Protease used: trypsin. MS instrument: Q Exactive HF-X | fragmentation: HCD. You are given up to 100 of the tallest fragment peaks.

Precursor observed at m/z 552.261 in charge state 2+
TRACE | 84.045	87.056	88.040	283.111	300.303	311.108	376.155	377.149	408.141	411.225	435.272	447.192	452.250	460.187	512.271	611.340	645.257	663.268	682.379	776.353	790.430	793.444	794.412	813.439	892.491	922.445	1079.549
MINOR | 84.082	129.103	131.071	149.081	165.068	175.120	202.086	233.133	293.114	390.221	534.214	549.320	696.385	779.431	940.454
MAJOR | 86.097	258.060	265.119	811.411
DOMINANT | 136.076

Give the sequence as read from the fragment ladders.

The uncharged mass of the precursor at m/z 552.261 (2+) is 1102.507 Da.

With water plus a proton (19.018) as the starting point, the y ladder from the C-terminus reads:
y1 175.120: +156.102 = R
y3 435.272: +260.152 = possibly F + L/I
y4 549.320: +114.048 = N
y5 696.385: +147.065 = F
y6 811.411: +115.026 = D
y7 940.454: +129.043 = E
From the last y ion to the whole peptide (MH+): 163.06 = Y

b ions, from the N-terminus, starting at a proton (1.007):
b2 293.114: +292.107 = possibly E + Y
b3 408.141: +115.027 = D

These steps get as far as YEDFN<260.152>R, leaving the gaps open.

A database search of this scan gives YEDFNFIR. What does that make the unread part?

260.152 Da is FI, whose residues add up to 260.152.
Whole peptide: calculated 1102.508 Da, measured 1102.507.

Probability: 0.99
Fragment annotation:
ion	m/z
immonium E-H2O	84.045
immonium L/I	86.097
immonium N	87.056
immonium D	88.040
immonium Y	136.076
y(1)	175.120
a(2)	265.119
b(2)	293.114
internal DFN	377.149
b(3)	408.141
y(3)	435.272
y(4)	549.320
y(5)	696.385
y(6)	811.411
y(7)-H2O	922.445
y(7)	940.454